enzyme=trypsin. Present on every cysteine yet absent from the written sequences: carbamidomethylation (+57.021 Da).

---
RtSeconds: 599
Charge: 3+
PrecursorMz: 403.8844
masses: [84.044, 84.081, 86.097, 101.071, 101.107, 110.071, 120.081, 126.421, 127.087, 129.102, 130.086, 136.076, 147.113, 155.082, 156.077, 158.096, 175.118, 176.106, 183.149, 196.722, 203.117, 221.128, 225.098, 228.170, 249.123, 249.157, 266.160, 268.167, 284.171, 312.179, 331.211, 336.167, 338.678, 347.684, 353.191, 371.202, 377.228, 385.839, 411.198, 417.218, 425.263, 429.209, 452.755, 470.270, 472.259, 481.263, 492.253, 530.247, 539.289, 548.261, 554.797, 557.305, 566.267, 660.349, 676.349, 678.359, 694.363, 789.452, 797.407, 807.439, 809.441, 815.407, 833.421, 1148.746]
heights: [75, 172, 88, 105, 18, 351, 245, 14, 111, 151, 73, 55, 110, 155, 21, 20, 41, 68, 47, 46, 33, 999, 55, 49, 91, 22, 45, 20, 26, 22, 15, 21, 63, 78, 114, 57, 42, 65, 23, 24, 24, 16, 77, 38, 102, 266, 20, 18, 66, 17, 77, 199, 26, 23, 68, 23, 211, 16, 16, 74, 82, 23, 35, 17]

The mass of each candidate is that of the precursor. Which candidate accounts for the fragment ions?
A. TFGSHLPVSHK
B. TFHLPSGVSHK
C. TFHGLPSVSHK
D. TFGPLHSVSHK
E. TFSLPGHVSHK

D = TFGPLHSVSHK.

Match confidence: 0.99
Ion assignments:
- 147.113: y_1
- 284.171: y_2
- 371.202: y_3
- 470.270: y_4
- 557.305: y_5
- 694.363: y_6
- 347.684: y_6^2
- 807.439: y_7
- 452.755: y_8^2
- 481.263: y_9^2
- 554.797: y_10^2
- 249.123: b_2
- 129.102: y_1-18
- 130.086: y_1-17
- 266.160: y_2-18
- 353.191: y_3-18
- 539.289: y_5-18
- 676.349: y_6-18
- 338.678: y_6-18^2
- 472.259: y_9-18^2
- 221.128: a_2
- 127.087: int(GP-28)
- 155.082: int(GP)
- 225.098: int(HS)
- 268.167: int(GPL)
- 411.198: int(HSVS)
- 84.081: imm(K-17)
- 86.097: imm(L/I)
- 101.107: imm(K)
- 110.071: imm(H)
- 120.081: imm(F)